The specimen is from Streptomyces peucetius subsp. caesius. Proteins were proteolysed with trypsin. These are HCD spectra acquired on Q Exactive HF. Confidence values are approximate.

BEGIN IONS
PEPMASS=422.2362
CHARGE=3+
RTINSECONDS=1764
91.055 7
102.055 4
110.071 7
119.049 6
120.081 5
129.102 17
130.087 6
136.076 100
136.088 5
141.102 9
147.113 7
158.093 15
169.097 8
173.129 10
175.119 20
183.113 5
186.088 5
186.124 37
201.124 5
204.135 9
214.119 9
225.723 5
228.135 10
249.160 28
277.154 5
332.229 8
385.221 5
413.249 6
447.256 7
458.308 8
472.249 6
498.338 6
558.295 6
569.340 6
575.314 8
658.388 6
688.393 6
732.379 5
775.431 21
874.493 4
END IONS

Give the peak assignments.
147.11 y1, 204.14 y2, 332.23 y3, 447.26 y4, 575.31 y5, 688.39 y6, 775.43 y7, 874.49 y8, 277.15 b2, 129.10 y1-H2O, 130.09 y1-NH3, 186.12 y2-H2O, 249.16 a2, 173.13 int(SI-CO), 183.11 int(SI-H2O), 201.12 int(SI), 214.12 int(NV), 228.14 int(LN), 136.08 Imm-Y

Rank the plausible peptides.
YLNVSIQDKGK 0.99